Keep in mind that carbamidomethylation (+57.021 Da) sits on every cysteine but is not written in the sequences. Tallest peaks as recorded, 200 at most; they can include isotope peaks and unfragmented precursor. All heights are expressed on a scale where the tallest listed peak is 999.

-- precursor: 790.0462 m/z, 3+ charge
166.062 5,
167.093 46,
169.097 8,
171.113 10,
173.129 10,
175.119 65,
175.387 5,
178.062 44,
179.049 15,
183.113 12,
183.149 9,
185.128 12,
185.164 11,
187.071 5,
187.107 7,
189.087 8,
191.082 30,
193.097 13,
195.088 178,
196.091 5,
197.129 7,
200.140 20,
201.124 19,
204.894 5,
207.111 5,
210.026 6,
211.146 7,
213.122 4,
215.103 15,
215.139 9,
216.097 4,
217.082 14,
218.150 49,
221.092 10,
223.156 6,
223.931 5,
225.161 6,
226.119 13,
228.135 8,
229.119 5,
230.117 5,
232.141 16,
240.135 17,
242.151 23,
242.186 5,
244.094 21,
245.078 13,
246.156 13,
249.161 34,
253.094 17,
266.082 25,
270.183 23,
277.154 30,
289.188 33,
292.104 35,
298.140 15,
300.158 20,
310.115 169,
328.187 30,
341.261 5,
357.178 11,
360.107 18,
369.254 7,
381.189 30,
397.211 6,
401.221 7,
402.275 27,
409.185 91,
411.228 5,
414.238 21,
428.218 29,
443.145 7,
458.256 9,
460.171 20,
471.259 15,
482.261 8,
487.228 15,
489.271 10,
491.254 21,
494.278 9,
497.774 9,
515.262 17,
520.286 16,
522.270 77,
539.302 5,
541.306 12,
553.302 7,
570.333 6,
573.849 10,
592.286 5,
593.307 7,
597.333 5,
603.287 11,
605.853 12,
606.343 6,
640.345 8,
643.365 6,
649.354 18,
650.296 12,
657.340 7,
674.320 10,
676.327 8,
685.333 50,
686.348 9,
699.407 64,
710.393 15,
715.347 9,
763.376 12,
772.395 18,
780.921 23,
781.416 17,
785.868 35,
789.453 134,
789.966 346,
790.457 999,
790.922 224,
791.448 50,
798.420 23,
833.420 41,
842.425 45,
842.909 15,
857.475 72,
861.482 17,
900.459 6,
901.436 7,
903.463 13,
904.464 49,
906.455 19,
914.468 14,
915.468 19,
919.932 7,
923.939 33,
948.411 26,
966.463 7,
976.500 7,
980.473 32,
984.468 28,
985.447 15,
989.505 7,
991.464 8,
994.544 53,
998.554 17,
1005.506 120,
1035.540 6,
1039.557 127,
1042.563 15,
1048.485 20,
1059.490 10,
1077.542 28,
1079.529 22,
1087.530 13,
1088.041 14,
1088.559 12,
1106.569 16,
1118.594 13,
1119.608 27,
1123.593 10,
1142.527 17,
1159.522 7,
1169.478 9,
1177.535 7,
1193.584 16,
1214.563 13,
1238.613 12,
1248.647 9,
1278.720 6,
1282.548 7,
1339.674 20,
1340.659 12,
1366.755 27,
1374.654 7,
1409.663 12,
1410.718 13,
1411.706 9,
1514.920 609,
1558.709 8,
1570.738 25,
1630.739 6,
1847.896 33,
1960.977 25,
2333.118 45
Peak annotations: 218.150 = y2; 289.188 = y3; 402.275 = y4; 699.407 = y7; 857.475 = y9; 994.544 = y10; 497.774 = y10 2+; 1123.593 = y11; 1238.613 = y12; 1339.674 = y13; 1570.738 = y15; 785.868 = y15 2+; 923.939 = y17 2+; 980.473 = y18 2+; 1087.530 = y20 2+; 195.088 = b2; 310.115 = b3; 409.185 = b4; 522.270 = b5; 685.333 = b6; 798.420 = b7; 200.140 = y2-H2O; 201.124 = y2-NH3; 1106.569 = y11-NH3; 292.104 = b3-H2O; 167.093 = a2; 381.189 = a4; 494.278 = a5; 657.340 = a6; 298.140 = int(PAE); 328.187 = int(DVL); 411.228 = int(PAEL); 482.261 = int(PAELA); 491.254 = int(DVLY); 553.302 = int(PAELAA); 196.091 = b2 isotope; 1088.041 = y20 2+ isotope
Candidate sequences:
  GHDVLYICATDEHGTPAELAAK (prob. 0.99)
Modified residues: only the fixed ones
Formula: C102H158N28O35S
Calculated mass: 2367.1165 Da
Mass error: +0.1 ppm
Source protein: Methionine--tRNA ligase (metG, A0ABY3Z3T8)
Observed mass: 2367.117 Da
Order not fixed by the main ion series: G1-H2, C8-A9, G14-T15, P16-E18, A21-K22

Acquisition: Source species: Streptomyces rimosus subsp. rimosus. Sample conditions: material: cells. The digestion used trypsin. The spectra were recorded on Q Exactive HF. Fragment m/z values are singly charged equivalents where a charge could be assigned, and as recorded otherwise.